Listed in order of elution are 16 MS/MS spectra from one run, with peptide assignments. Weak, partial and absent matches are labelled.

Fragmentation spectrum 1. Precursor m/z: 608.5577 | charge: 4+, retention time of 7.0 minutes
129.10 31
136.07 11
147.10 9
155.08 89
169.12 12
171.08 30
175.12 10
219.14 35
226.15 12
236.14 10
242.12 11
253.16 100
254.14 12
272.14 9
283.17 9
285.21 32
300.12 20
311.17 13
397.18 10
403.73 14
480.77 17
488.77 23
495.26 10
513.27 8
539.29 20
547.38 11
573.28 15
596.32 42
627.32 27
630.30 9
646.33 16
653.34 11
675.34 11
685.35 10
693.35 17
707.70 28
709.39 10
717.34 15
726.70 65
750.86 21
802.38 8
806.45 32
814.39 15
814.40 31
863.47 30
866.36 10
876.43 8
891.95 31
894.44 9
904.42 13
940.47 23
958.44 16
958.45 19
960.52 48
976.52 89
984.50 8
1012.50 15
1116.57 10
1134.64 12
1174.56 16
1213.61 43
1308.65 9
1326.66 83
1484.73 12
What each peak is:
155.08 b_2
175.12 y_1
236.14 b_3-H2O
311.17 b_4
403.73 y_8^2+
488.77 y_10^2+
495.26 b_6
539.29 y_5
596.32 y_6
627.32 y_20^3+
646.33 y_21^3+
675.34 y_22^3+
693.35 y_15^2+
726.70 y_24^3+
750.86 y_16^2+
806.45 y_8
863.47 y_9
891.95 y_19^2+
940.47 y_20^2+
976.52 y_10
1012.50 y_22^2+
Sequence: GPVGPSGPPGKDGASGHP[+15.9949]GPIGPP[+15.9949]GPR
Posterior probability: 0.60

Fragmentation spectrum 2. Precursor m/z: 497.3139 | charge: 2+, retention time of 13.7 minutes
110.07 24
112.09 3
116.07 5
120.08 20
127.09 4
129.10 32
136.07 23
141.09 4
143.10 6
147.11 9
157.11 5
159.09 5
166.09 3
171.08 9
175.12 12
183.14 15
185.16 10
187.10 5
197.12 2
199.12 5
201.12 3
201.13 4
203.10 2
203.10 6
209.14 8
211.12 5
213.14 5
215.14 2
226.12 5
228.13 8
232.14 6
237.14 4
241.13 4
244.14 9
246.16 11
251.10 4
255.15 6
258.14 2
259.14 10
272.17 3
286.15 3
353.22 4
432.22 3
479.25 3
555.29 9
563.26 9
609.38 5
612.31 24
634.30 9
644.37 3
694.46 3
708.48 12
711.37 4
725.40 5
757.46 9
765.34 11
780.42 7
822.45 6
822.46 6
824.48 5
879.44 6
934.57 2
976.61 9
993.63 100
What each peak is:
112.09 imm(R-NH3)
175.12 y_1
255.15 y_2-NH3
272.17 y_2
286.15 b_2
353.22 b_6-NH3^2+
609.38 b_5
708.48 y_6
Sequence: REPIIIPR
Posterior probability: 0.45

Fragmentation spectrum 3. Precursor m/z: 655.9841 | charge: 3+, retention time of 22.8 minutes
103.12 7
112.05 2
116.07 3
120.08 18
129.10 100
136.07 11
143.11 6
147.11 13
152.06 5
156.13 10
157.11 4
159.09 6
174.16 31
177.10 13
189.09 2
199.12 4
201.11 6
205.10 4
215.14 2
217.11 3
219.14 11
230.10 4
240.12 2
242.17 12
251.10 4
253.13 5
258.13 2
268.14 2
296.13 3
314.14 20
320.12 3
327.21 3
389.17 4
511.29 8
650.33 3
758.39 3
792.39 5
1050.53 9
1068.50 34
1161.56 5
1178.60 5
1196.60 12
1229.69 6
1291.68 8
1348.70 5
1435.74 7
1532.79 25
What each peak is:
120.08 imm(F)
129.10 y_1-H2O
177.10 a_2
205.10 b_2
320.12 b_3
758.39 y_15-NH3^2+
1050.53 y_10
1161.56 y_11-NH3
1178.60 y_11
1291.68 y_12
1348.70 y_13
1435.74 y_14
1532.79 y_15
Sequence: GFDNPSGLQSN[-17.0265]GLHVQGQK
Posterior probability: 0.15
Competing matches: GFDNPSGLQSNGLHVQ[-17.0265]GQK (confidence 0.10); GFDNPSGLQSNGLHVQGQ[-17.0265]K (confidence 0.10)
Too few site-determining ions to place the modification firmly.

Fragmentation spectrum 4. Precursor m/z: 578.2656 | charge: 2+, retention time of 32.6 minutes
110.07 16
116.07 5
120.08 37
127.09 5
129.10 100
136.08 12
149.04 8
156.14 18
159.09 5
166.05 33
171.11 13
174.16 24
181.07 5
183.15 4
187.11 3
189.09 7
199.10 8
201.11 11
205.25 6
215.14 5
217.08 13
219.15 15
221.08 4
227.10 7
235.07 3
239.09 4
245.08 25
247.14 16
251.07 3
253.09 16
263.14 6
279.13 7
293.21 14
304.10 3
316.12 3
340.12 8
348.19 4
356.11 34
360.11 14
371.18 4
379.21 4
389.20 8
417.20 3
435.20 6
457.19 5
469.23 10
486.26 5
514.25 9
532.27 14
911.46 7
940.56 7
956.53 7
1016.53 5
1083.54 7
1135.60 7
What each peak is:
120.08 imm(F)
166.05 y_1
189.09 y_2-CH4SO
219.15 a_2
235.07 y_2-H2O
247.14 b_2
253.09 y_2
340.12 y_3
348.19 b_3
417.20 int. EISS
457.19 int. TPEE
469.23 int. PEEI
Sequence: VFTPEEISSM[+15.9949]
Posterior probability: 0.99

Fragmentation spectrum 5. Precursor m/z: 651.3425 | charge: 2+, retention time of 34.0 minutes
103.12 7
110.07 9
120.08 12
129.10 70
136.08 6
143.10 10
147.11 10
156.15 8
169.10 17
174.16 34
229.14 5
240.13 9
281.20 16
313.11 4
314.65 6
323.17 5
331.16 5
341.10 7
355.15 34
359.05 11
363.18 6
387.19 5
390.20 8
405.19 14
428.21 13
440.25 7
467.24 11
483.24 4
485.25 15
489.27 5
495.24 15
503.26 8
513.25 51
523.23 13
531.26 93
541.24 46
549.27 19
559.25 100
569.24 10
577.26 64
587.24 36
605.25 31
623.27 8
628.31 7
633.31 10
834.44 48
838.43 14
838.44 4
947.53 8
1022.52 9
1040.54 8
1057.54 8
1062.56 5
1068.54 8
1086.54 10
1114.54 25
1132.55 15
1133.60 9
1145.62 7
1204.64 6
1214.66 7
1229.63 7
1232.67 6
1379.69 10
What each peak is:
120.08 imm(F)
129.10 y_1-H2O
169.10 b_2
390.20 y_4
489.27 y_5
834.44 y_8
947.53 y_9
1062.56 y_10
1133.60 y_11
1204.64 y_12
Sequence: PAADIPTFVGEGK
Posterior probability: 0.90

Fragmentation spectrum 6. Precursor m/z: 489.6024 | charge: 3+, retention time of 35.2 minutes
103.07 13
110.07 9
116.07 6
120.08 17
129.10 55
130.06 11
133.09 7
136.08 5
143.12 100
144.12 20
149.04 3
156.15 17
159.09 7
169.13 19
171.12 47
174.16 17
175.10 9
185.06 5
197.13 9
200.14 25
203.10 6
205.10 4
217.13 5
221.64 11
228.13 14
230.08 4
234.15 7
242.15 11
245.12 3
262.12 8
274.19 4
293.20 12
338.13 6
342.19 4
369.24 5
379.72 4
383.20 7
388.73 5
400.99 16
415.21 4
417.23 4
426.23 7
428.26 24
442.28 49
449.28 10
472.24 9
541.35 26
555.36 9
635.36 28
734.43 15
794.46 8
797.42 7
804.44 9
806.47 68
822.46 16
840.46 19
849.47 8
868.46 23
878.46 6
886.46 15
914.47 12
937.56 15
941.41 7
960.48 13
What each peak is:
159.09 imm(W)
221.64 y_4^2+
230.08 b_2
274.19 y_2
442.28 y_4
555.36 y_5
937.56 y_8
Sequence: DNNGKPWVLPAVR picked at isotope +1
Posterior probability: 0.55

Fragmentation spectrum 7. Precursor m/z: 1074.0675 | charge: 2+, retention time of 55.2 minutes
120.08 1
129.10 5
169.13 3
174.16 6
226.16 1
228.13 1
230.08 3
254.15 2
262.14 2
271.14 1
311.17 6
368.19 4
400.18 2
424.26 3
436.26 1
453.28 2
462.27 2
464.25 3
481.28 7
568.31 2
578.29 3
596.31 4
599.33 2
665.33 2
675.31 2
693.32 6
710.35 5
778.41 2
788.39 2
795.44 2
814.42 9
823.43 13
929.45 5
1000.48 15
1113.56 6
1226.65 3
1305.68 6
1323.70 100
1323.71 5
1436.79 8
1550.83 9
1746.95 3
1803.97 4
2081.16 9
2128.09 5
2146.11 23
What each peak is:
228.13 int. NI
254.15 int. GPV
311.17 int. PVN
368.19 int. GPVN
400.18 b_5
424.26 int. PVNI
462.27 y_4
568.31 a_7
578.29 b_7-H2O
596.31 b_7
599.33 y_5
693.32 b_8-NH3
710.35 b_8
795.44 a_9
814.42 y_7
823.43 b_9
929.45 y_8
1000.48 y_9
1113.56 y_10
1226.65 y_11
1305.68 y_12-H2O
1323.70 y_12
1436.79 y_13
1550.83 y_14
1746.95 y_16
1803.97 y_17
Sequence: DGGLGPVNIPLIADTNHSLSR picked at isotope +1
Posterior probability: 0.99

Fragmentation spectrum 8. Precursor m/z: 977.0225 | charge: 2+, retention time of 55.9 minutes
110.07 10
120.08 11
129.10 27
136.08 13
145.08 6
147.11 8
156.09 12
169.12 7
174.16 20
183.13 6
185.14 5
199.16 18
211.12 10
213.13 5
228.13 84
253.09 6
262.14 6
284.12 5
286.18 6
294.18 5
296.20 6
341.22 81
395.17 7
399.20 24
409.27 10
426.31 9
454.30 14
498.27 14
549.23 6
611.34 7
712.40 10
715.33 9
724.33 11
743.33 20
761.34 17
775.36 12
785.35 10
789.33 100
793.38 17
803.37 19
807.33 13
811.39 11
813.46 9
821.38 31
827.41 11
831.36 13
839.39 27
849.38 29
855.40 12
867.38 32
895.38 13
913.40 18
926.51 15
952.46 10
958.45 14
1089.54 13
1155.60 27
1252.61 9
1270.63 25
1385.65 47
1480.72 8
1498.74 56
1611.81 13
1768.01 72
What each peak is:
110.07 imm(H)
129.10 y_1-H2O
147.11 y_1
228.13 b_2
262.14 y_2
341.22 b_3
399.20 y_3
426.31 a_4
454.30 b_4
498.27 y_4
611.34 y_5
712.40 y_6
1155.60 y_11
1252.61 y_12-H2O
1270.63 y_12
1385.65 y_13
1480.72 y_14-H2O
1498.74 y_14
1611.81 y_15
Sequence: LNLILDDGGDLTTLVHDK picked at isotope +1
Posterior probability: 0.99

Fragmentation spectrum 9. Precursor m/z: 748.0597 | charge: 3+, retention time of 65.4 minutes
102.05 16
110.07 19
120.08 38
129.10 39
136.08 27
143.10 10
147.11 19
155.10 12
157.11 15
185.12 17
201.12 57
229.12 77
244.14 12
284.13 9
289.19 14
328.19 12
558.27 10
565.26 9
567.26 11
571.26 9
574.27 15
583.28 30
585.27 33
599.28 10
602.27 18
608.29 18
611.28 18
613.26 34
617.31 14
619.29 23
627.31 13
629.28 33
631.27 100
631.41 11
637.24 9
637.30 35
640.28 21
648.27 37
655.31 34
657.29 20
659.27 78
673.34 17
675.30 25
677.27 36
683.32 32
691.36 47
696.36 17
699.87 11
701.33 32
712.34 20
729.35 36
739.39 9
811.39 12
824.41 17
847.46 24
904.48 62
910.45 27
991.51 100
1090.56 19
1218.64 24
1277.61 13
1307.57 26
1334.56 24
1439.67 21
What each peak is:
102.05 imm(E)
129.10 y_1-H2O
147.11 y_1
201.12 a_2
229.12 b_2
284.13 int. GPE
289.19 y_3
328.19 b_3
691.36 y_7
811.39 b_8
847.46 y_9
904.48 y_10
910.45 b_9
991.51 y_11
1090.56 y_12
1218.64 y_14
Sequence: DLVGPEAEVIGAVSGGVDSTVAAK picked at isotope +1
Posterior probability: 0.99

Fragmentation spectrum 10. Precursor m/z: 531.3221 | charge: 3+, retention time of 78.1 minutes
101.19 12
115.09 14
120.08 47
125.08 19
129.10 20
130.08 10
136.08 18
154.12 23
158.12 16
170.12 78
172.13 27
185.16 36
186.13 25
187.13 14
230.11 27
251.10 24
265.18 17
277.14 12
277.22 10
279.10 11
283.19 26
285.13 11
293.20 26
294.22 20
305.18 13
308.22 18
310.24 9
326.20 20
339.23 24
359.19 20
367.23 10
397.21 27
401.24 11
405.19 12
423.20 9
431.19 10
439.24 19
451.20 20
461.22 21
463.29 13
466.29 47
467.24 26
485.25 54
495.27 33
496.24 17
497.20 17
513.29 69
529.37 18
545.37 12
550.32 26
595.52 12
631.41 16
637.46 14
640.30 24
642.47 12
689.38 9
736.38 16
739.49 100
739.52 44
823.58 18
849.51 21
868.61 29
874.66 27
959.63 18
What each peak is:
129.10 y_1-H2O
529.37 y_5
640.30 b_6
642.47 y_6
739.52 y_7
Sequence: NEPLDAVIPIGVLIK picked at isotope +1
Posterior probability: 0.70

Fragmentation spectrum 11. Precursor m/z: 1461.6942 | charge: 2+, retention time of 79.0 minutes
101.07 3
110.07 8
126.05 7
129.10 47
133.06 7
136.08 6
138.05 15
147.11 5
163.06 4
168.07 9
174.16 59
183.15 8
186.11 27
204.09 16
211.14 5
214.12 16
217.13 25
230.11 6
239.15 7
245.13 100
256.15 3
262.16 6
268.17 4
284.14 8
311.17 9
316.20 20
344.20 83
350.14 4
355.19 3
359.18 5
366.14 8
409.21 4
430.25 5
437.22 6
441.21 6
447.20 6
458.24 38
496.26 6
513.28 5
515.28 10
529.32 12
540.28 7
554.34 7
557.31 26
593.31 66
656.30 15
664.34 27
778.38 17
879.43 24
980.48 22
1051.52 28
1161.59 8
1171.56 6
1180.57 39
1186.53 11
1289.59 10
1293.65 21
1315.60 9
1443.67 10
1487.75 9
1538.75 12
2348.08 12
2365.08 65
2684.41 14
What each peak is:
129.10 y_1-H2O
136.08 imm(Y)
147.11 y_1
214.12 b_2
217.13 int. PF-CO
245.13 int. PF
256.15 int. PW-CO
284.14 int. PW
311.17 b_3
344.20 int. VPF
430.25 a_4
441.21 b_4-NH3
447.20 int. PWY
458.24 b_4
496.26 y_3
540.28 b_5-NH3
554.34 int. PFVPI
557.31 b_5
593.31 y_4
664.34 y_5
778.38 y_6
879.43 y_7
980.48 y_8
1051.52 y_9
1180.57 y_10
1293.65 y_11
1538.75 y_13
2348.08 y_21-NH3
2365.08 y_21
Sequence: NVPFVPISGWNGDNMIEATTNAPWYK picked at isotope +1
Posterior probability: 0.95

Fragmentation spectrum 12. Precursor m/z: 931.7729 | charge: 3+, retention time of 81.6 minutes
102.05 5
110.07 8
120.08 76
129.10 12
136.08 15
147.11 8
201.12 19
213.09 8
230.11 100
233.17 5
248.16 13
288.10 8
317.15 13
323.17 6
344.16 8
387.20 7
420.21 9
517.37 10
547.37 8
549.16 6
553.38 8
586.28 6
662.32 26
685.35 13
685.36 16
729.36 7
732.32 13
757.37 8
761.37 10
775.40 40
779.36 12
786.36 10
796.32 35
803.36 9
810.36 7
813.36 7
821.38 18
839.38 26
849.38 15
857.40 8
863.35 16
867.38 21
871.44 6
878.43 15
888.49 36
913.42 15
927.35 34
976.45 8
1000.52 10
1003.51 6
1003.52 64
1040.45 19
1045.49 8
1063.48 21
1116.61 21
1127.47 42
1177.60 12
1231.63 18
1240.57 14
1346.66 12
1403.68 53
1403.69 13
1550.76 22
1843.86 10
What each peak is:
120.08 imm(F)
129.10 y_1-H2O
147.11 y_1
248.16 y_2
387.20 b_3
662.32 b_5
775.40 b_6
888.49 b_7
1003.52 b_8
1116.61 b_9
1231.63 b_10
1346.66 b_11
1403.68 b_12
1550.76 b_13
Sequence: RTEFQLLDIDDGFLSLM[+15.9949]TMDGETK picked at isotope +2
Posterior probability: 0.45
Competing matches: RTEFQLLDIDDGFLSLMTM[+15.9949]DGETK picked at isotope +2 (confidence 0.40)
Too few site-determining ions to place the modification firmly.

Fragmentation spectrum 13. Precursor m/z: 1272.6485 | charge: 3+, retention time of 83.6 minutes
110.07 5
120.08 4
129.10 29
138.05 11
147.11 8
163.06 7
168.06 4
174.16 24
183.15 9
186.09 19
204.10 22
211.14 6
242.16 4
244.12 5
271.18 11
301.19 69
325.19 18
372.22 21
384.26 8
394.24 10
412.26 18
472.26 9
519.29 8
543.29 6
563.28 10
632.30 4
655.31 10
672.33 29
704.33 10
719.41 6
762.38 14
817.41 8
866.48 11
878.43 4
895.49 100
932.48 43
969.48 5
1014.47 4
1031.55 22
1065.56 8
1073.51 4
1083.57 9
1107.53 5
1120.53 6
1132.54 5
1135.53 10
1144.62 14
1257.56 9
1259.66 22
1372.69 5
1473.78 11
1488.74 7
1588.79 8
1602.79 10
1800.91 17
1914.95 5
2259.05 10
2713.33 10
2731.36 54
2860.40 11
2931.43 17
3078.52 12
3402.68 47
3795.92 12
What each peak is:
120.08 imm(F)
129.10 y_1-H2O
147.11 y_1
183.15 int. LP-CO
211.14 int. LP
271.18 a_3
301.19 y_3
325.19 int. PLN
372.22 y_4
384.26 a_4
394.24 b_4-H2O
412.26 b_4
472.26 int. PLNF
519.29 y_5
543.29 int. PLNFA
672.33 int. PLNFAE
719.41 b_7-NH3
762.38 y_7
866.48 b_8-NH3
932.48 y_9
1031.55 y_10
1065.56 b_10-H2O
1083.57 b_10
1144.62 y_11
1259.66 y_12
1473.78 y_14
1588.79 y_15
1800.91 y_17
1914.95 y_18
2713.33 y_25-H2O
2731.36 y_25
2860.40 y_26
2931.43 y_27
3078.52 y_28
3402.68 y_31
Sequence: QGLLPLNFAEPEAYDKINPDDTIDIVGLNEFAPGK picked at isotope +2
Posterior probability: 0.99

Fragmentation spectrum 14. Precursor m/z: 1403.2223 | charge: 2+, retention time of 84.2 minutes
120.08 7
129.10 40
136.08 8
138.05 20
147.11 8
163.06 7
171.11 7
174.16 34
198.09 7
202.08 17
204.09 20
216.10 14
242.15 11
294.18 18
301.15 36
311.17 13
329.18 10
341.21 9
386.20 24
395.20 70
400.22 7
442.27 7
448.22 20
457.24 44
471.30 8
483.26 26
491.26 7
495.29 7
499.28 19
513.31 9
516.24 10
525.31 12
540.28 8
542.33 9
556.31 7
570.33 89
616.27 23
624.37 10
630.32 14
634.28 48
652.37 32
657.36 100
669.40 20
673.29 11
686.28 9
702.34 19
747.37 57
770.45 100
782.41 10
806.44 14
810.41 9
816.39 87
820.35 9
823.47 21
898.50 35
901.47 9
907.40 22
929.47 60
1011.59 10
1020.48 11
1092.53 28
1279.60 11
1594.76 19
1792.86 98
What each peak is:
120.08 imm(F)
136.08 imm(Y)
198.09 b_2-H2O
216.10 b_2
242.15 int. GLA
311.17 b_3-H2O
329.18 b_3
386.20 b_4
395.20 y_3
471.30 a_5
499.28 b_5
542.33 a_6
570.33 b_6
652.37 b_7-NH3
669.40 b_7
673.29 y_5
770.45 b_8
820.35 y_6
823.47 b_9-H2O
898.50 b_10
907.40 y_7
1011.59 b_11
1020.48 y_8
1279.60 y_11
1594.76 y_14
1792.86 y_16
Sequence: NTIGLAVTAGIPTPAFSTALSFYDGYR picked at isotope +2
Posterior probability: 0.99

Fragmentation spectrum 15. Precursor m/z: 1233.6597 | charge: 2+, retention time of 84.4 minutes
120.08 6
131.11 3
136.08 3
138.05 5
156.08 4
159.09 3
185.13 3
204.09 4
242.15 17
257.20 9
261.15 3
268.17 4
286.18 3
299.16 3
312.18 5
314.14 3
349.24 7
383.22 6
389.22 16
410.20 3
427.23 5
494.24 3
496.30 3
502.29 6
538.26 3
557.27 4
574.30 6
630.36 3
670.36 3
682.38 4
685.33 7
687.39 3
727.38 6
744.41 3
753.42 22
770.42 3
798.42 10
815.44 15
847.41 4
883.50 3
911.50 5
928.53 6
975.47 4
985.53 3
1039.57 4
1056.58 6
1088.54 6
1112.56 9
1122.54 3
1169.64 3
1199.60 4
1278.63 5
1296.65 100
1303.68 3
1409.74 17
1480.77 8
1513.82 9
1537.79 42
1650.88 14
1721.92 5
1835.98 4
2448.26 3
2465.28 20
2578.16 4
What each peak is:
120.08 imm(F)
159.09 imm(W)
242.15 b_2
312.18 y_2
314.14 int. QNA
383.22 y_3
389.22 b_3
427.23 int. LQNA
496.30 y_4
630.36 b_5
682.38 y_5
727.38 b_6-NH3
744.41 b_6
753.42 y_6
798.42 b_7-NH3
815.44 b_7
911.50 b_8-NH3
928.53 b_8
1039.57 b_10-NH3
1056.58 b_10
1112.56 y_9
1199.60 y_10
1278.63 y_11-H2O
1296.65 y_11
1409.74 y_12
1480.77 y_13
1537.79 y_14
1650.88 y_15
1721.92 y_16
1835.98 y_17
Sequence: LQFLQNAIGAIPSPFDAWLAHR picked at isotope +1
Posterior probability: 0.99

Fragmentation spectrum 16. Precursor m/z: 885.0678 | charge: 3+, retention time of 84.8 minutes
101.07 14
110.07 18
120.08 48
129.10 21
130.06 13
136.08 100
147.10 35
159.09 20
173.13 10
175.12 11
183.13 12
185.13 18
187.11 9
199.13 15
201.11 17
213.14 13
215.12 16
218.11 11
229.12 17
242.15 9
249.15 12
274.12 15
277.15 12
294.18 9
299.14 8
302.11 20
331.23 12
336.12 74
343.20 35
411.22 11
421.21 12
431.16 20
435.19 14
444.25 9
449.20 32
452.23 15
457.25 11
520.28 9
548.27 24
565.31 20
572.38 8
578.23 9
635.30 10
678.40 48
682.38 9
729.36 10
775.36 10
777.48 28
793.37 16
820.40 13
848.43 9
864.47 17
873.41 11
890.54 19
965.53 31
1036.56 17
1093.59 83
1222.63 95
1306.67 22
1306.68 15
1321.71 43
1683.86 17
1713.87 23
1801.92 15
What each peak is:
120.08 imm(F)
136.08 imm(Y)
175.12 y_1
274.12 a_2
302.11 b_2
431.16 b_3
435.19 int. FTGE
452.23 y_3
565.31 y_4
578.23 b_4
678.40 y_5
777.48 y_6
820.40 y_14^2+
890.54 y_7
1306.68 y_11
Sequence: DWEFFTGESMDPDGM[+15.9949]LVLLNYR picked at isotope +2
Posterior probability: 0.85
Competing matches: DWEFFTGESMDP[+15.9949]DGMLVLLNYR picked at isotope +2 (confidence 0.05); DWEFFTGESM[+15.9949]DPDGMLVLLNYR picked at isotope +2 (confidence 0.05)
Too few site-determining ions to place the modification firmly.

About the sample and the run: enzyme=trypsin.